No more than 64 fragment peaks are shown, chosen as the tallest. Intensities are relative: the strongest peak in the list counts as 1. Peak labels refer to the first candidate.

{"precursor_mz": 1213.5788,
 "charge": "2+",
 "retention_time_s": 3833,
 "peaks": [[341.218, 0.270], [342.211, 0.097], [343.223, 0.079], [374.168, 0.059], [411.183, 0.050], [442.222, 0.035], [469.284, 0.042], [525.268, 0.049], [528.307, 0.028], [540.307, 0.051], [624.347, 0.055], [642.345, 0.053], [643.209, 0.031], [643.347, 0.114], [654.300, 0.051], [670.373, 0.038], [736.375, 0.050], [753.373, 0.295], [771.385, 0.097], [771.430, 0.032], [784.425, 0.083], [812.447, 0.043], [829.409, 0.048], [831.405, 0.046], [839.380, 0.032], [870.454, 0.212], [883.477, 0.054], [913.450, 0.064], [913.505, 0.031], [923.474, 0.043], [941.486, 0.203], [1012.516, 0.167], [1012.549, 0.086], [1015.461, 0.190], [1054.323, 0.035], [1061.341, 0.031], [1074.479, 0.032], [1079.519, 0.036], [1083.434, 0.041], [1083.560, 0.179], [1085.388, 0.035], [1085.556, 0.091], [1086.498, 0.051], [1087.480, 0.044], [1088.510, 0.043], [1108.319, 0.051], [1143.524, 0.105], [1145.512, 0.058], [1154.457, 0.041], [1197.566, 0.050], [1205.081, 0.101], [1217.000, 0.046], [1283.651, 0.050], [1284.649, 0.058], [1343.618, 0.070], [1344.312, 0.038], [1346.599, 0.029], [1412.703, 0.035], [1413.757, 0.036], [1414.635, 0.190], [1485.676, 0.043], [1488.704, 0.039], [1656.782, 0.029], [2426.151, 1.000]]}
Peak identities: 341.218 (y_3), 374.168 (int. ASSQ), 411.183 (b_4-H2O), 469.284 (y_4), 643.347 (y_6), 654.300 (b_7-H2O), 753.373 (b_8-H2O), 771.385 (b_8), 829.409 (y_8), 870.454 (b_9), 923.474 (b_10-H2O), 941.486 (b_10), 1012.516 (b_11), 1015.461 (y_10), 1083.560 (b_12), 1086.498 (y_11), 1143.524 (y_12), 1205.081 (prec-NH3(2+)), 1283.651 (b_14), 1284.649 (b_14+i), 1343.618 (y_14), 1414.635 (y_15), 1485.676 (y_16), 2426.151 (prec)
Possible peptides:
1. EVAEAATVVAAAEAGAGEDASSQPPK (90%)
Chemical formula: C101H164N28O41; Calculated monoisotopic mass: 2425.1609 Da; Bond coverage: 12 of 25; From protein: Synaptic vesicle membrane protein VAT-1 homolog (VAT1, F1MUP9); Protein's organism: Bos taurus

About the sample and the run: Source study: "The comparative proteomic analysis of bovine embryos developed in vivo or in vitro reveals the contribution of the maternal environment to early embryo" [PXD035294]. The sample derives from Bos taurus. The peptides come from proteins digested with trypsin. Instrument of acquisition: timsTOF.